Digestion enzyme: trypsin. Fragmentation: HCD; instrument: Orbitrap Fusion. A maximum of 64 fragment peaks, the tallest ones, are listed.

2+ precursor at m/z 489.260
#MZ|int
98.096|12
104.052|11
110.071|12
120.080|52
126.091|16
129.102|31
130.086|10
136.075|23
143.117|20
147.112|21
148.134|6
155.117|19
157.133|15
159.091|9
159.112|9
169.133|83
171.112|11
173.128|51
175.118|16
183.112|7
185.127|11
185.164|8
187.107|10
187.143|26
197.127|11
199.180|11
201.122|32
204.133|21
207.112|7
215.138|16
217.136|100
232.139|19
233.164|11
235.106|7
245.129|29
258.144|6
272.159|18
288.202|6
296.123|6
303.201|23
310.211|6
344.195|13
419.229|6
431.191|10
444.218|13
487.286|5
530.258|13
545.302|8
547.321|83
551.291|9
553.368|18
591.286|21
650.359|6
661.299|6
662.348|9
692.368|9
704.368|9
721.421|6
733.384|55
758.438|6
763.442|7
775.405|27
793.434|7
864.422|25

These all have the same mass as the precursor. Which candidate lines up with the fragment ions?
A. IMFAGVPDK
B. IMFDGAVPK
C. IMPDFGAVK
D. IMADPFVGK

D. Compare the matched b and y ions: 5 for A, 4 for B, 5 for C and 9 for D.

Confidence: confident, 99%
Fragment assignments:
mz,ion
217.136,a2
547.321,y5
733.384,y7
120.080,F immonium
129.102,y1-H2O
245.129,b2
864.422,y8
303.201,y3
204.133,y2
147.112,y1
344.195,internal PFV
104.052,M immonium
130.086,y1-NH3
431.191,b4
187.107,y2-NH3
662.348,y6